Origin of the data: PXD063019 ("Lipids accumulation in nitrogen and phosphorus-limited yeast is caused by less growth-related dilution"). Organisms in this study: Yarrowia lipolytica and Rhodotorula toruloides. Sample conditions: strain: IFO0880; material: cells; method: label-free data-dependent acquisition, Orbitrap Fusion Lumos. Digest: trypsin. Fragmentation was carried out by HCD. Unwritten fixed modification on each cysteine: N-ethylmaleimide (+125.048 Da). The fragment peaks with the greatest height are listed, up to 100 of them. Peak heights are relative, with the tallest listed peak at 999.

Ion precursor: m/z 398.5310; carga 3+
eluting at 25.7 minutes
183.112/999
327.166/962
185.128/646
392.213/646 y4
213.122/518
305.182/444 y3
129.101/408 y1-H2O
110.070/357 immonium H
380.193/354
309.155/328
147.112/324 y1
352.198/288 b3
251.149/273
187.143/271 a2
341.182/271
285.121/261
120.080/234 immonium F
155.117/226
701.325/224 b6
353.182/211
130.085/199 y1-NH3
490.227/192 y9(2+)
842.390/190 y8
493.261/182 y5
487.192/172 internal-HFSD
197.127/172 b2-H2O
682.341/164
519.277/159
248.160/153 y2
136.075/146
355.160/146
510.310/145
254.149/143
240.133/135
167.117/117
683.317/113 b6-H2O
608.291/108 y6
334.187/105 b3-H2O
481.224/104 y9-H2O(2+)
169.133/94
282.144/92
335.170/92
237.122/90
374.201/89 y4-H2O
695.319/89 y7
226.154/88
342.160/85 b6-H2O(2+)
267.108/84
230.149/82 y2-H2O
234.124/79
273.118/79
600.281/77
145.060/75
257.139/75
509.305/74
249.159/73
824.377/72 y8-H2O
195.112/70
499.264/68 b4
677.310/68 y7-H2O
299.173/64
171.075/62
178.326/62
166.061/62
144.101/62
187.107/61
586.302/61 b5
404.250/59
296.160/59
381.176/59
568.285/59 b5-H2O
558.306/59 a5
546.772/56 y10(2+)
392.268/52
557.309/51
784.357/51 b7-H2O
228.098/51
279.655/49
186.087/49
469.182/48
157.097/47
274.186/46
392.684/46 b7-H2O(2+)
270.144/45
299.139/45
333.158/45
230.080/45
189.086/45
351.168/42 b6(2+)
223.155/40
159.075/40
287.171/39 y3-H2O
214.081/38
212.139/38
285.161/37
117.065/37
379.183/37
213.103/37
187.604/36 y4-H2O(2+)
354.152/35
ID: TLHFSDTSGTK - very strong
Elemental formula: C51H80N14O19
Calculated mass: 1192.5724 Da
Error: -1.0 ppm
Backbone bonds with an ion: 10 of 10
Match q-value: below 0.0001
Measured neutral mass: 1192.571 Da
Order not fixed by the main ion series: none